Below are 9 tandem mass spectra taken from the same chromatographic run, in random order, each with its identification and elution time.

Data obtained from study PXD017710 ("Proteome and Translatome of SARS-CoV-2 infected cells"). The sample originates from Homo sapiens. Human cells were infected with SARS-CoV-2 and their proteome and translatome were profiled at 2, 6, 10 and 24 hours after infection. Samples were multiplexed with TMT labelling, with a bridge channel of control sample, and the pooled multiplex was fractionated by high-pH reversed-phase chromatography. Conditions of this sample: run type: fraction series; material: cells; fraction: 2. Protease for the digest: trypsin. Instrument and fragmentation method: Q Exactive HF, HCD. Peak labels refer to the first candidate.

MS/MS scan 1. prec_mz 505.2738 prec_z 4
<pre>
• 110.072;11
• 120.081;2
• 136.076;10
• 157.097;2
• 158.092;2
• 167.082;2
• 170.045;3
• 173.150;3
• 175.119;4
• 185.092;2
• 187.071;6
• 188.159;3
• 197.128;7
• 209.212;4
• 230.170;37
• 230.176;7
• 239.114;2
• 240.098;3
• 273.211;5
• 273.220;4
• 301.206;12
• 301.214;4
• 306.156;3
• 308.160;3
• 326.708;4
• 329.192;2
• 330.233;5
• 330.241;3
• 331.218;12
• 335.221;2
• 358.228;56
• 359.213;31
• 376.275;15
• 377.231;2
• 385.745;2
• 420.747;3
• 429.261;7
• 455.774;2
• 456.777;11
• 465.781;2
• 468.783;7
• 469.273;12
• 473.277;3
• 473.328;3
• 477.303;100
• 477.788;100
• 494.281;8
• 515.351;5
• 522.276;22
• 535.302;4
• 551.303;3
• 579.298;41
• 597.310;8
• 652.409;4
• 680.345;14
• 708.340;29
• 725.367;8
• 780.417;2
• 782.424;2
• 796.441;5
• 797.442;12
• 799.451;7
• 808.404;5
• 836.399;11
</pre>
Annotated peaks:
  376.28 y1 +K[TMT6plex]
  335.22 y3++ +HR
  385.75 y4++ +T
  429.26 y5++ +S
  477.79 y6++ +P
  535.30 y7++ +D
  359.21 b1 +[TMT6plex]-E
  522.28 b2 +Y
  579.30 b3 +G
  708.34 b4 +E
  836.40 b5 +Q
  515.35 y2-NH3
  652.41 y3-NH3
  326.71 y3-NH3++
  377.23 y4-NH3++
  420.75 y5-NH3++
  468.78 y6-H2O++
  469.27 y6-NH3++
  331.22 a1
  494.28 a2
  551.30 a3
  680.35 a4
  808.40 a5
  157.10 PS-CO internal
  167.08 PS-H2O internal
  185.09 PS internal
  187.07 GE internal
  239.11 TH internal
  110.07 Imm-H
  136.08 Imm-Y
  230.17 whole tag
Candidate: [TMT6plex]-EYGEQIDPSTHRK[TMT6plex], probability 0.99
RT: 24.5 min

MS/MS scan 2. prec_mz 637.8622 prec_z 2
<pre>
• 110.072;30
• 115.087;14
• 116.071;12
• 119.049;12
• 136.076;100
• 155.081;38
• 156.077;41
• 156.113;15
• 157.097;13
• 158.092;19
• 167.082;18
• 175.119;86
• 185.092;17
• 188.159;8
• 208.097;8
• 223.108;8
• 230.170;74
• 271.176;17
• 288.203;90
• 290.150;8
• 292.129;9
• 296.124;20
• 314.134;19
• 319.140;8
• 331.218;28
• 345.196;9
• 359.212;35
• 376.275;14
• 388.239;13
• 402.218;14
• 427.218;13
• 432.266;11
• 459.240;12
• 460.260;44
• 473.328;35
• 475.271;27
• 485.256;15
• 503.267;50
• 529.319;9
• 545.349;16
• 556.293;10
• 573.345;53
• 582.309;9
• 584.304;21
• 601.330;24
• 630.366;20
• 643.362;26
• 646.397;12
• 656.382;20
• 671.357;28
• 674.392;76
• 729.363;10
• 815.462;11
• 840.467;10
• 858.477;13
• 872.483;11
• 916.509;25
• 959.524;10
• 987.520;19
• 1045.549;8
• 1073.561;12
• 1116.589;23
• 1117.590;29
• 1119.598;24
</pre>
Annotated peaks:
  175.12 y1 +R
  288.20 y2 +L
  601.33 y5 +PSE
  815.46 y7 +LT
  916.51 y8 +T
  359.21 b1 +[TMT6plex]-E
  460.26 b2 +T
  573.35 b3 +L
  674.39 b4 +T
  858.48 b6 +PS
  987.52 b7 +E
  158.09 y1-NH3
  271.18 y2-NH3
  584.30 y5-NH3
  656.38 b4-H2O
  840.47 b6-H2O
  331.22 a1
  432.27 a2
  545.35 a3
  646.40 a4
  959.52 a7
  157.10 PS-CO internal
  167.08 PS-H2O internal
  185.09 PS internal
  296.12 PSE-H2O internal
  314.13 PSE internal
  427.22 PSEL internal
  230.17 whole tag
Candidate: [TMT6plex]-ETLTPSELR, probability 0.99
RT: 47.6 min

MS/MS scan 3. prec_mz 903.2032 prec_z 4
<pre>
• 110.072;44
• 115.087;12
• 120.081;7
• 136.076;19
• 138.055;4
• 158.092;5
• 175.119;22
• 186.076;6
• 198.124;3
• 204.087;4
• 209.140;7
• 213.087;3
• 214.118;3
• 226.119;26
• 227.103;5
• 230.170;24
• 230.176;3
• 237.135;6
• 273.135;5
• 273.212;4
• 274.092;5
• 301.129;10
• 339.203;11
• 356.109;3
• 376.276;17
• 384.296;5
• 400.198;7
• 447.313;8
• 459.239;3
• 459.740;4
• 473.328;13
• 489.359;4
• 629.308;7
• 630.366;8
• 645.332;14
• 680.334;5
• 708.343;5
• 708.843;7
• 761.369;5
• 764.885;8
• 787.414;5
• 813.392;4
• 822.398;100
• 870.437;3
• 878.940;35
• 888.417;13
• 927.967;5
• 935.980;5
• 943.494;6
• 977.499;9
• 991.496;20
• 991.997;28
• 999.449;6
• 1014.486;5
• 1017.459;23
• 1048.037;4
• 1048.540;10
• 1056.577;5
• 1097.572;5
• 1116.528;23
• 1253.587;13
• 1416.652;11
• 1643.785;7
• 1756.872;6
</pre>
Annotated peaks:
  175.12 y1 +R
  645.33 y7
  888.42 y9 +NE
  1017.46 y10 +E
  1116.53 y11 +V
  1253.59 y12 +H
  1416.65 y13 +Y
  761.37 b4
  459.24 b5++ +R
  629.31 b8++ +NPE
  708.34 b10++ +TG
  764.89 b11++ +L
  1643.79 b12 +D
  822.40 b12++
  1756.87 b13 +L
  878.94 b13++
  991.50 b15++ +PQ
  1048.04 b16++ +L
  1097.57 b17++ +V
  158.09 y1-NH3
  999.45 y10-H2O
  1014.49 b6-NH3
  813.39 b12-H2O++
  198.12 PQ-CO internal
  209.14 HV-CO internal
  226.12 PQ internal
  227.10 PE internal
  237.14 HV internal
  273.14 YH-CO internal
  301.13 YH internal
  339.20 LPQ internal
  400.20 VYH internal
  110.07 Imm-H
  136.08 Imm-Y
  230.17 whole tag
  459.74 b5++ iso1
  708.84 b10++ iso1
  992.00 b15++ iso1
Candidate: [TMT6plex]-EC[Carbamidomethyl]LERNPETGLDLPQLVYHVENEGAAGVDR, probability 0.98
RT: 111.3 min

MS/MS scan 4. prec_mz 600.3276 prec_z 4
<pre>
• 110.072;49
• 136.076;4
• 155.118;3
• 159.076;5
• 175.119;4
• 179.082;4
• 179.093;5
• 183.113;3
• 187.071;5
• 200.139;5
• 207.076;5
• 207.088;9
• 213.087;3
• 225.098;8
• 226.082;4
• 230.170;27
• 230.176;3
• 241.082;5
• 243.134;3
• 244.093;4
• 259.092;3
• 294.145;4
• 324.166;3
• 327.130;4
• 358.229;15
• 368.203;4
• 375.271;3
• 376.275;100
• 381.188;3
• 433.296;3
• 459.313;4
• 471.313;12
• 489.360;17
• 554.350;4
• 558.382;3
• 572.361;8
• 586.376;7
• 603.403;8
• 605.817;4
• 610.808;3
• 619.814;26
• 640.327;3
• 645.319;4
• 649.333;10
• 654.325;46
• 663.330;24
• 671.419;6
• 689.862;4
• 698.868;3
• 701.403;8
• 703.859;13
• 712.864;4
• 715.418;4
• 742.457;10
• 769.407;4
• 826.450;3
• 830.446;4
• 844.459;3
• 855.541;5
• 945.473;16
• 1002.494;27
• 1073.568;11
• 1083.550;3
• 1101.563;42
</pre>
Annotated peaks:
  376.28 y1 +K[TMT6plex]
  489.36 y2 +I
  603.40 y3 +N
  358.23 b1 +[TMT6plex]-Q
  471.31 b2 +L
  572.36 b3 +T
  701.40 b4 +E
  830.45 b5 +E
  945.47 b6 +D
  1002.49 b7 +G
  1101.56 b8 +V
  619.81 b9++ +H
  663.33 b10++ +S
  712.86 b11++ +V
  769.41 b12++ +I
  586.38 y3-NH3
  715.42 y4-NH3
  844.46 y5-NH3
  554.35 b3-H2O
  1083.55 b8-H2O
  610.81 b9-H2O++
  654.33 b10-H2O++
  703.86 b11-H2O++
  1073.57 a8
  207.09 HS-H2O internal
  225.10 HS internal
  226.08 EN-H2O internal
  241.08 EE-H2O internal
  243.13 IE internal
  244.09 EN internal
  259.09 EE internal
  324.17 VHS internal
  381.19 GVHS internal
  110.07 Imm-H
  230.17 whole tag
Candidate: [TMT6plex]-QLTEEDGVHSVIEENIK[TMT6plex], probability 0.99
RT: 77.4 min

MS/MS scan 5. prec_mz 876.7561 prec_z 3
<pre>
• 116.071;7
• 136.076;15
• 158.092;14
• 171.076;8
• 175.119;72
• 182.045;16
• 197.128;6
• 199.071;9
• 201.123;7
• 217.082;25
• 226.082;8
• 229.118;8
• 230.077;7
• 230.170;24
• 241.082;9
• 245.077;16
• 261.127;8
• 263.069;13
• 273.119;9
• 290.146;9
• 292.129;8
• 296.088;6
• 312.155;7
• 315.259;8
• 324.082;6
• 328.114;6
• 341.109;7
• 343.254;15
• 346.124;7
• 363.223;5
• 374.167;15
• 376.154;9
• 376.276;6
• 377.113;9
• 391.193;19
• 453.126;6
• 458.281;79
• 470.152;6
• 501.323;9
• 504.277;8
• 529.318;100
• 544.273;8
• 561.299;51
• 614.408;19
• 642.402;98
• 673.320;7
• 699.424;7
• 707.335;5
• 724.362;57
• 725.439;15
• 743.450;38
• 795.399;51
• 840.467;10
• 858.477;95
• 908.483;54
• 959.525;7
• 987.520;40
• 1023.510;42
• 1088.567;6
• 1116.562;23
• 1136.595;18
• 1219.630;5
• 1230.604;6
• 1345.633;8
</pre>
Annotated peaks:
  175.12 y1 +R
  290.15 y2 +D
  391.19 y3 +T
  504.28 y4 +L
  561.30 y5 +G
  724.36 y6 +Y
  795.40 y7 +A
  908.48 y8 +L
  1023.51 y9 +D
  1136.60 y10 +L
  343.25 b1 +[TMT6plex]-L
  458.28 b2 +D
  529.32 b3 +A
  642.40 b4 +I
  743.45 b5 +T
  858.48 b6 +D
  987.52 b7 +E
  1116.56 b8 +E
  1230.60 b9 +N
  1345.63 b10 +D
  158.09 y1-NH3
  273.12 y2-NH3
  374.17 y3-NH3
  544.27 y5-NH3
  707.34 y6-NH3
  1219.63 y11-CH4SO
  725.44 b5-H2O
  840.47 b6-H2O
  315.26 a1
  501.32 a3
  614.41 a4
  959.53 a7
  1088.57 a8
  199.07 TD-H2O internal
  201.12 LD-CO internal
  217.08 TD internal
  229.12 LD internal
  230.08 ND internal
  245.08 DE internal
  261.13 M[Oxidation]L internal
  263.07 DM[Oxidation] internal
  292.13 AYG internal
  328.11 TDE-H2O internal
  346.12 TDE internal
  376.15 DM[Oxidation]L internal
  377.11 NDM[Oxidation] internal
  136.08 Imm-Y
  230.17 whole tag
Candidate: [TMT6plex]-LDAITDEENDM[Oxidation]LDLAYGLTDR, probability 0.99
RT: 125.6 min

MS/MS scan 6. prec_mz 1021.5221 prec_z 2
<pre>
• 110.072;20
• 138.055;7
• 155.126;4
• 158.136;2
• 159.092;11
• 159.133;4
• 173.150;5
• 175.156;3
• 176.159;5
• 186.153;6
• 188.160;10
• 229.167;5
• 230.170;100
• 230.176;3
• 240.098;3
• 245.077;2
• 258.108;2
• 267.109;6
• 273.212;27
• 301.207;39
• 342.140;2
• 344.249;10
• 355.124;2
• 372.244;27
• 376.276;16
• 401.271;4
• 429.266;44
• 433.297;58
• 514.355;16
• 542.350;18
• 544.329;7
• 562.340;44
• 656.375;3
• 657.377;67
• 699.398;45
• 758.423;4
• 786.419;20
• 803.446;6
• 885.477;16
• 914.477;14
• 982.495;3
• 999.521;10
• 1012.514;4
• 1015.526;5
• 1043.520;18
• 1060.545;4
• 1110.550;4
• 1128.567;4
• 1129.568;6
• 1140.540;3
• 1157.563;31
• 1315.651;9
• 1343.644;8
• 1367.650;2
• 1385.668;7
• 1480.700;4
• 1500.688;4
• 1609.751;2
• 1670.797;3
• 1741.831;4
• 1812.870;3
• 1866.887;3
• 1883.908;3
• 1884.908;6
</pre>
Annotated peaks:
  376.28 y1 +K[TMT6plex]
  433.30 y2 +G
  562.34 y3 +E
  699.40 y4 +H
  885.48 y5 +W
  999.52 y6 +N
  1128.57 y7 +E
  1385.67 y9 +EQ
  1500.69 y10 +D
  1670.80 y12 +GI
  1741.83 y13 +A
  301.21 b1 +[TMT6plex]-A
  372.24 b2 +A
  429.27 b3 +G
  542.35 b4 +I
  657.38 b5 +D
  786.42 b6 +E
  914.48 b7 +Q
  1043.52 b8 +E
  1157.56 b9 +N
  1343.64 b10 +W
  1480.70 b11 +H
  1609.75 b12 +E
  544.33 y3-H2O
  982.50 y6-NH3
  1110.55 y7-H2O
  1367.65 y9-H2O
  1140.54 b9-NH3
  273.21 a1
  344.25 a2
  401.27 a3
  514.36 a4
  758.42 a6
  1015.53 a8
  1129.57 a9
  1315.65 a10
  1012.51 parent-H2O++
  240.10 EQ-H2O internal
  245.08 DE internal
  258.11 EQ internal
  267.11 HE internal
  110.07 Imm-H
  159.09 Imm-W
  230.17 whole tag
Candidate: [TMT6plex]-AAGIDEQENWHEGK[TMT6plex], probability 0.99
RT: 43.1 min

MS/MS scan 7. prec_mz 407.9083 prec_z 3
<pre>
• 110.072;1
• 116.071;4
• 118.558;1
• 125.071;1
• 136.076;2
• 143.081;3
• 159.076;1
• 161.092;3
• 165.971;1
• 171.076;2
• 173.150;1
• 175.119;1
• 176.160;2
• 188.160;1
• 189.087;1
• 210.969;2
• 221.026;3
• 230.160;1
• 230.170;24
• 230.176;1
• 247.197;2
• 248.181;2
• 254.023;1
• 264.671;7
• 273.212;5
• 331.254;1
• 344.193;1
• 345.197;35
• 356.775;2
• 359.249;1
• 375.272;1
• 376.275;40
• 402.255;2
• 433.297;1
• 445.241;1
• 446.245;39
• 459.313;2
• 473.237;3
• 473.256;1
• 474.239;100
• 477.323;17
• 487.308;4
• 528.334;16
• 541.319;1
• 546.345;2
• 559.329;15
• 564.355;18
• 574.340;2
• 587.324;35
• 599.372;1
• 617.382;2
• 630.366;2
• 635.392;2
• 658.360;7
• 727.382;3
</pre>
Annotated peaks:
  376.28 y1 +K[TMT6plex]
  477.32 y2 +T
  564.36 y3 +S
  635.39 y4 +A
  345.20 b1 +[TMT6plex]-D
  474.24 b2 +E
  587.32 b3 +L
  658.36 b4 +A
  359.25 y1-NH3
  459.31 y2-H2O
  230.16 y2-H2O++
  546.35 y3-H2O
  617.38 y4-H2O
  727.38 b5-H2O
  446.25 a2
  559.33 a3
  630.37 a4
  159.08 AS internal
  161.09 ST-CO internal
  171.08 ST-H2O internal
  189.09 ST internal
  230.17 whole tag
Candidate: [TMT6plex]-DELASTK[TMT6plex], probability 0.99
RT: 29.2 min

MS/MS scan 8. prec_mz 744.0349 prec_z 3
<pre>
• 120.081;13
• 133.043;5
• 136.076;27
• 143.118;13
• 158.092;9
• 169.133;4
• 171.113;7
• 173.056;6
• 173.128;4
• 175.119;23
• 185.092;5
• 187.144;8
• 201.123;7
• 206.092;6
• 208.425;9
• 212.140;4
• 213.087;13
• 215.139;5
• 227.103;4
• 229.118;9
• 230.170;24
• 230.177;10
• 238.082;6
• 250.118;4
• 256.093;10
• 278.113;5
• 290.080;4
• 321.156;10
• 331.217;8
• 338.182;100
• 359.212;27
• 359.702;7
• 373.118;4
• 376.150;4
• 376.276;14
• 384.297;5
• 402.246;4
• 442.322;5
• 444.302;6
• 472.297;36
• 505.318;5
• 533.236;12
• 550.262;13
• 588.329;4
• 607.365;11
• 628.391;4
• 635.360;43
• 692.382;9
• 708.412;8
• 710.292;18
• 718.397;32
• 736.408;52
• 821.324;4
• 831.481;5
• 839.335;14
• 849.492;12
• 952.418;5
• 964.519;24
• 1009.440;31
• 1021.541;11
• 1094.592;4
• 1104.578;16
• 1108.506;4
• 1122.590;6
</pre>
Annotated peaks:
  175.12 y1 +R
  338.18 y2 +Y
  550.26 y4 +PD
  710.29 y5 +C[Carbamidomethyl]
  839.34 y6 +E
  952.42 y7 +I
  1009.44 y8 +G
  1108.51 y9 +V
  359.21 b1 +[TMT6plex]-E
  472.30 b2 +L
  635.36 b3 +Y
  736.41 b4 +T
  849.49 b5 +L
  964.52 b6 +D
  1021.54 b7 +G
  1122.59 b8 +T
  158.09 y1-NH3
  321.16 y2-NH3
  533.24 y4-NH3
  821.32 y6-H2O
  718.40 b4-H2O
  831.48 b5-H2O
  1104.58 b8-H2O
  331.22 a1
  444.30 a2
  607.37 a3
  708.41 a4
  1094.59 a8
  143.12 GI-CO internal
  171.11 GI internal
  173.06 DG internal
  173.13 TV-CO internal
  185.09 PD-CO internal
  187.14 TL-CO internal
  201.12 TV internal
  213.09 PD internal
  215.14 TL internal
  229.12 LD internal
  290.08 EC[Carbamidomethyl] internal
  373.12 C[Carbamidomethyl]PD internal
  376.15 PDY internal
  133.04 Imm-C(cam)
  136.08 Imm-Y
  230.17 whole tag
Candidate: [TMT6plex]-ELYTLDGTVGIEC[Carbamidomethyl]PDYR, probability 0.99
RT: 100.8 min

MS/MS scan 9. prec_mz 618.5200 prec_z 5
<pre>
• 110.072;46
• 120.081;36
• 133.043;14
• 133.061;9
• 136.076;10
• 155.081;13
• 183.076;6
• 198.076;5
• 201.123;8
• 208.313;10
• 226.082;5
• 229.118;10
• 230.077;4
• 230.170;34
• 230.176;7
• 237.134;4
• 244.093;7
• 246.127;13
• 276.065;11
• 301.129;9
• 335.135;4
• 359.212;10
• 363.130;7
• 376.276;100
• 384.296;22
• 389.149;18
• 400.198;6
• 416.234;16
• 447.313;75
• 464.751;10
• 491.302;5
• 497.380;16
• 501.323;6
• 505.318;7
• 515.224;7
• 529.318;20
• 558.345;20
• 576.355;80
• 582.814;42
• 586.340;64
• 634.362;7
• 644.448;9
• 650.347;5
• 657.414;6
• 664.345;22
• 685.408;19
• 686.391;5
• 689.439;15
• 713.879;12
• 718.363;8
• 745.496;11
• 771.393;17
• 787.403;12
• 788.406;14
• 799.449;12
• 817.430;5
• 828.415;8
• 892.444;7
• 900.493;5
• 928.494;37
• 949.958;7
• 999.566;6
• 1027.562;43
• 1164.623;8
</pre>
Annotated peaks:
  376.28 y1 +K[TMT6plex]
  447.31 y2 +A
  576.36 y3 +E
  689.44 y4 +I
  359.21 b1 +[TMT6plex]-E
  416.23 b2 +G
  529.32 b3 +L
  586.34 b4 +G
  685.41 b5 +V
  799.45 b6 +N
  928.49 b7 +E
  1027.56 b8 +V
  1164.62 b9 +H
  582.81 b9++
  664.35 b10++ +Y
  713.88 b11++ +V
  771.39 b12++ +D
  828.42 b13++ +N
  892.44 b14++ +Q
  949.96 b15++ +D
  558.35 y3-H2O
  501.32 a3
  657.41 a5
  900.49 a7
  999.57 a8
  201.12 EV-CO internal
  226.08 NE-H2O internal
  229.12 EV internal
  230.08 DN internal
  237.13 VH internal
  244.09 NE internal
  276.07 DC[Carbamidomethyl] internal
  301.13 HY internal
  389.15 DC[Carbamidomethyl]I internal
  400.20 VHY internal
  515.22 HYVD internal
  110.07 Imm-H
  133.04 Imm-C(cam)
  136.08 Imm-Y
  230.17 whole tag
Candidate: [TMT6plex]-EGLGVNEVHYVDNQDC[Carbamidomethyl]IDLIEAK[TMT6plex], probability 0.99
RT: 102.8 min